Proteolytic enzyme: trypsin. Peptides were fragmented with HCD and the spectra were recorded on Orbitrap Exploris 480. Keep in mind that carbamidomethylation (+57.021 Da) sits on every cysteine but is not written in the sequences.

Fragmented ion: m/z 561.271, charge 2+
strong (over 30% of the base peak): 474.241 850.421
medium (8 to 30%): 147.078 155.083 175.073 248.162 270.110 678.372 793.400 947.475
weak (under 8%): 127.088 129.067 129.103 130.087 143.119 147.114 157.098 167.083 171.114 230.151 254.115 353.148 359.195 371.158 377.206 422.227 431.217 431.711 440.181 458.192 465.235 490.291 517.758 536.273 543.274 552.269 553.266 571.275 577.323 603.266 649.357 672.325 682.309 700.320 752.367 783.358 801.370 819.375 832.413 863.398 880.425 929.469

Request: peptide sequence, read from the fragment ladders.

The precursor ion at m/z 561.271 carries charge 2+, so its neutral mass is 1120.527 Da.

Reading the y ions from the C-terminus, with water plus a proton (19.018) as the start:
y1 147.114: +128.096 = K
y2 248.162: +101.048 = T
y3 377.206: +129.044 = E
y4 490.291: +113.085 = L/I
y5 577.323: +87.032 = S
y6 678.372: +101.049 = T
y7 793.400: +115.028 = D
y8 850.421: +57.021 = G
y9 947.475: +97.054 = P
Taking the last y ion from MH+ leaves 174.06 = a gap consistent with S + S

Combined: {174.06}PGDTSLETK. These steps give only the mass of each gap. Each L may be isoleucine.

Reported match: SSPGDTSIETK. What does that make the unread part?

174.06 = SS (calculated 174.064)
The peptide's calculated mass is 1120.525 Da.

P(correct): 99%
Fragment matches: 147.11 y1, 248.16 y2, 377.21 y3, 490.29 y4, 577.32 y5, 678.37 y6, 793.40 y7, 850.42 y8, 947.48 y9, 474.24 y9^2, 517.76 y10^2, 175.07 b2, 129.10 y1-18, 130.09 y1-17, 230.15 y2-18, 359.20 y3-18, 832.41 y8-18, 929.47 y9-18, 465.24 y9-18^2, 254.12 b3-18, 147.08 a2, 552.27 precursor-18^2, 127.09 int(PG-28), 155.08 int(PG), 270.11 int(PGD), 371.16 int(PGDT), 431.22 int(TSIE), 458.19 int(PGDTS), 571.28 int(PGDTSI)